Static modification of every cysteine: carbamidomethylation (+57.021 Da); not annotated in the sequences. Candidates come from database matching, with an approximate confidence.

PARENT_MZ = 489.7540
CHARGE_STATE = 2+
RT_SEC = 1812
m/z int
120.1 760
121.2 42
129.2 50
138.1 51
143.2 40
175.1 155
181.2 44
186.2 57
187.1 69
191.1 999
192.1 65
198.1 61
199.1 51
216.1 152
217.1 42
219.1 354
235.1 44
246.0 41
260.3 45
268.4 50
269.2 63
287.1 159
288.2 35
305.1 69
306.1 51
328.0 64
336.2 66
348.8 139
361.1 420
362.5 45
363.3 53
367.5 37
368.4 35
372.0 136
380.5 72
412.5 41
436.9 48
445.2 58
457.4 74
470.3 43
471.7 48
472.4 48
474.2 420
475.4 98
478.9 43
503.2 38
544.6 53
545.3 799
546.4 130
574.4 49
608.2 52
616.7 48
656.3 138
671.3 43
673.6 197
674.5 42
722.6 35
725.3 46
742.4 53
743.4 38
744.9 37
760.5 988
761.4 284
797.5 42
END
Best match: AFSQALGER
ID confidence: 99%
Modified residues: none
Molecular formula: C42H67N13O14
Calculated mass: 977.4930 Da
Intensity explained: 71%
Bonds covered: 6 of 8
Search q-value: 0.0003
From protein: Chaperone protein HtpG (htpG, A9W1H7)
Protein's organism: Methylorubrum extorquens
Neutral mass: 977.493 Da
Peak identities:
120.1  Imm-F
175.1  y1
191.1  a2
219.1  b2
287.1  y2-NH3
361.1  y3
372.0  y7-H2O++
474.2  y4
475.4  y4 isotope
545.3  y5
546.4  y5 isotope
656.3  y6-NH3
673.6  y6
674.5  y6 isotope
742.4  y7-H2O
760.5  y7
761.4  y7 isotope

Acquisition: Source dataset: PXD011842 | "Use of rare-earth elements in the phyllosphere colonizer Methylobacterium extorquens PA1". The sample was prepared from Methylorubrum extorquens PA1. Recorded for this sample: strain: PA1; material: bacterial cells. The protein sample was treated with trypsin for digestion. Precursors were fragmented using HCD; instrument: Orbitrap Fusion. MS2 resolution: low (0.5 m/z tolerance).